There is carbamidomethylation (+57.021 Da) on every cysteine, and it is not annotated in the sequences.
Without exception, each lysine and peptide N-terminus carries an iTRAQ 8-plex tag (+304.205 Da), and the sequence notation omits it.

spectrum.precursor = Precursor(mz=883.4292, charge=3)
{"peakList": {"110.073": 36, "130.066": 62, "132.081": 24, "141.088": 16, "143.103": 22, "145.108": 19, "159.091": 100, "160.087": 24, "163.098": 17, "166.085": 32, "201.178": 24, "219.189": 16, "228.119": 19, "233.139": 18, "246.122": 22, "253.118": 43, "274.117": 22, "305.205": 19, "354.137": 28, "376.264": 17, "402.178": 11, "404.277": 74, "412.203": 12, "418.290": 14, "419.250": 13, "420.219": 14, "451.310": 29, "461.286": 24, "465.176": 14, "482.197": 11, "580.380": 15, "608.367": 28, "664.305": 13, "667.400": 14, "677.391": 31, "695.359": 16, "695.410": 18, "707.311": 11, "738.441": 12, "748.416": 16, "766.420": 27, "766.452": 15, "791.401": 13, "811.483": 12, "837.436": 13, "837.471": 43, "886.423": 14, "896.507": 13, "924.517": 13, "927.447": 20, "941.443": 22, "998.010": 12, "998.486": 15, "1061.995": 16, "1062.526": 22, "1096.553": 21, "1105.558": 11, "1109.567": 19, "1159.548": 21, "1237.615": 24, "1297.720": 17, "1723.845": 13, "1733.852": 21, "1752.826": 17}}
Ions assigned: 166.085 is y_1, 253.118 is y_2, 404.277 is b_1, 608.367 is b_3, 695.410 is b_4, 766.452 is b_5, 837.471 is b_6, 924.517 is b_7, 1752.826 is b_14, 941.443 is b_15^2, 998.010 is b_16^2, 1105.558 is b_18^2, 677.391 is b_4-18, 748.416 is b_5-18, 1096.553 is b_18-18^2, 580.380 is a_3, 738.441 is a_5, 896.507 is a_7, 354.137 is internal-SHE, 402.178 is internal-QSW, 482.197 is internal-QSHE, 110.073 is imm(H), 159.091 is imm(W)
Possible sequences:
* VGFSAASGQQYQSHELQSWSF - very high, 99%
Mass error: +1.8 ppm
Bond coverage: 12 of 20
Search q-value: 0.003
Observed mass: 2647.266 Da
Peptide ends: one end was not made by the enzyme
Residues whose order the peaks leave open: G2-F3, G8-H14, Q17-S18

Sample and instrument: The sample is from Arachis hypogaea. Experimental condition: run type: fraction series; material: shell; extract: high-pH reversed-phase peptide fraction; itraq channels: mixed treatment conditions. The protein sample was treated with trypsin for digestion. Note that the instrument was TripleTOF 5600.